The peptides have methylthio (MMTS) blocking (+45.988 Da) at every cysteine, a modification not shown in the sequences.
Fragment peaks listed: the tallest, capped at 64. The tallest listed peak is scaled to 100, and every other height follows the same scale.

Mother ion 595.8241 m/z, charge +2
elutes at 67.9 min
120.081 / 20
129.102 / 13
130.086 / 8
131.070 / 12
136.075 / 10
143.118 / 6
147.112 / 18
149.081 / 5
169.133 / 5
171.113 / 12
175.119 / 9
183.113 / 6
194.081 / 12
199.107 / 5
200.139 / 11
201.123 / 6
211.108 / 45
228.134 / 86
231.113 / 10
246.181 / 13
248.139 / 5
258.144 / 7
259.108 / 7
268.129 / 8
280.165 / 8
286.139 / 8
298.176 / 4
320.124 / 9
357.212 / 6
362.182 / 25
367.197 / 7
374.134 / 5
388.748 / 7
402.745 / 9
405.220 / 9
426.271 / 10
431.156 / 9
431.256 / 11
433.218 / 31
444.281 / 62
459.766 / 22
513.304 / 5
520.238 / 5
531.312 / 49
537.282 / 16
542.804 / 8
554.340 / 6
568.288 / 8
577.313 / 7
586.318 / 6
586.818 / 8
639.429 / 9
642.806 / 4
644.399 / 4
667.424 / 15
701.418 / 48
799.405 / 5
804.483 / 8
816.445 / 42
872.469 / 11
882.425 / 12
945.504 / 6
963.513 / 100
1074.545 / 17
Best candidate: VQFDGISPTVK
Chance of being right: 99%
Mods: none | Monoisotopic mass: 1189.6343 Da | Explained intensity: 67% | Bonds covered: 8 of 10 | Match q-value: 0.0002 | Termini: one end was not made by the enzyme | Order not fixed by the main ion series: V1-Q2, P8-T9
Assigned peaks: 120.081 [Imm-F] | 129.102 [y1-H2O] | 130.086 [y1-NH3] | 143.118 [int GI-CO] | 147.112 [y1] | 171.113 [int GI] | 183.113 [int IS-H2O] | 199.107 [int PT] | 200.139 [a2] | 201.123 [int IS] | 211.108 [b2-NH3] | 228.134 [b2] | 246.181 [y2] | 258.144 [int GIS] | 280.165 [int ISP-H2O] | 286.139 [int DGI] | 298.176 [int ISP] | 320.124 [int FDG] | 426.271 [y4-H2O] | 444.281 [y4] | 513.304 [y5-H2O] | 531.312 [y5] | 537.282 [y10-H2O²⁺] | 586.818 [precursor-H2O²⁺] | 644.399 [y6] | 701.418 [y7] | 816.445 [y8] | 945.504 [y9-H2O] | 963.513 [y9] | 1074.545 [y10-NH3]

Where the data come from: The biological material was derived from Marchantia polymorpha. The protease used was trypsin. MS instrument: Orbitrap Exploris 480 | fragmentation: HCD.